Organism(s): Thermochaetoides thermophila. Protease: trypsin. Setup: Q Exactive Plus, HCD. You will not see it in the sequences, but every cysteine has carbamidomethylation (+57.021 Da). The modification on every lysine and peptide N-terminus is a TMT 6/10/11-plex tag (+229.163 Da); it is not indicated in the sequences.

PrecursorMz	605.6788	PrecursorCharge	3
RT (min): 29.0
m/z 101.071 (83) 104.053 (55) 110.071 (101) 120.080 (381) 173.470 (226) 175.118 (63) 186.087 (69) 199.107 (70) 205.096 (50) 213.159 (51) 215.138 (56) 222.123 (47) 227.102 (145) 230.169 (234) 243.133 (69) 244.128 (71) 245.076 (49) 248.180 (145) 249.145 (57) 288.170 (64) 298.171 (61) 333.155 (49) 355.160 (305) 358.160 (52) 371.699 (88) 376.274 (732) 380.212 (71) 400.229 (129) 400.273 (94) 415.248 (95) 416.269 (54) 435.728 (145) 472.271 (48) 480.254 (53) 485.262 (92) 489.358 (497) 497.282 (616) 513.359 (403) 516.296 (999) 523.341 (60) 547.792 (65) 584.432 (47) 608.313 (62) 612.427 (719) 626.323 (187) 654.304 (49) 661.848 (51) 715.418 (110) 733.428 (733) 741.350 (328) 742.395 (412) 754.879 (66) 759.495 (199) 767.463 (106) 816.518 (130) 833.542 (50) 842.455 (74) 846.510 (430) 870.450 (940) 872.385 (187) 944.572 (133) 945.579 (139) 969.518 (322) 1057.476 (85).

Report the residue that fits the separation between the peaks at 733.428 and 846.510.
A residue mass of 113.084, that of leucine or isoleucine (L/I), matches the observed gap of 113.082.

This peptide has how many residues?
Number of residues: 12.

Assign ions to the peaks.
516.296 = b3, 870.450 = b6, 733.428 = y4, 376.274 = y1, 489.358 = y2, 846.510 = y5, 742.395 = b5, 969.518 = b7, 355.160 = internal PEQ, 230.169 = intact tag, 227.102 = internal PE, 945.579 = y6, 715.418 = y4-H2O, 415.248 = b2, 101.071 = Q immonium, 842.455 = a6, 199.107 = internal TP, 243.133 = internal LE, 215.138 = internal LE-CO, 358.160 = internal LED, 213.159 = internal VL, 245.076 = internal ED

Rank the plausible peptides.
- NATPEQVLEDIK 99%

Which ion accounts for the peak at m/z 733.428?
What appears at m/z 733.428 is y4, namely the last 4 residues (EDIK), charge 1+.